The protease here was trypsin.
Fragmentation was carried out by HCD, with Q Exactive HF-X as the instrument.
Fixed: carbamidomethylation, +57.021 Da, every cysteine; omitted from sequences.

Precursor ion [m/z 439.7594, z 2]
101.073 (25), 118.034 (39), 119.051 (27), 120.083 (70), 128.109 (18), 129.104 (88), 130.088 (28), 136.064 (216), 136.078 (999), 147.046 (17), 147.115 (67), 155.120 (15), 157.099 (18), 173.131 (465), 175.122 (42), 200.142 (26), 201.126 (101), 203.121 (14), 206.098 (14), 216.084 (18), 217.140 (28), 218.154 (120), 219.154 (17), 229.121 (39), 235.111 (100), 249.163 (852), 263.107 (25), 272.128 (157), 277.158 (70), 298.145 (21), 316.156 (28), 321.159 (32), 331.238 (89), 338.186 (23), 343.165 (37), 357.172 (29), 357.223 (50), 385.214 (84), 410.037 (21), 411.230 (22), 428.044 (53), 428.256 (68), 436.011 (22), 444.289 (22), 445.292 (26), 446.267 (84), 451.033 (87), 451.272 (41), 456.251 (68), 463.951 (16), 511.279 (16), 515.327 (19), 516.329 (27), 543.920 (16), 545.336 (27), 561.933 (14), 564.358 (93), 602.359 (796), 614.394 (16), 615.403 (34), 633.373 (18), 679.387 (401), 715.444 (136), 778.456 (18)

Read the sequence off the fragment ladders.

Precursor at m/z 439.7594 and 2+, hence neutral mass 877.504 Da.

Start at 19.018 (water plus a proton) and follow the y series from the C-terminus:
y1 147.115: +128.097 = K
y2 218.154: +71.039 = A
y3 331.238: +113.084 = L/I
y4 446.267: +115.029 = D
y5 545.336: +99.069 = V
y6 602.359: +57.023 = G
y7 715.444: +113.085 = L/I
Difference between MH+ and the last y ion: 163.07 = Y

Spectrum assigned to YIGVDLAK (calc. 877.491 Da). Note that the steps do not separate L from I.

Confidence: 99%
Interpreted peaks: imm. Y (136.078), a2 (249.163), y6 (602.359), internal GVD (272.128), y7 (715.444), y2 (218.154), y2-NH3 (201.126), y3 (331.238), y1-H2O (129.104), y4 (446.267), internal IGVD (385.214), b2 (277.158), y4-H2O (428.256), y1 (147.115), internal DL (229.121), y1-NH3 (130.088), y5 (545.336), y2-H2O (200.142), internal GV (157.099)
Further peaks fit a co-eluting peptide: TVDLIYR, 2+, precursor 440.26. Ions: y1 (175.122), b3 (316.156), y2 (338.186), y3 (451.272), y4 (564.358), y5 (679.387), y6 (778.456)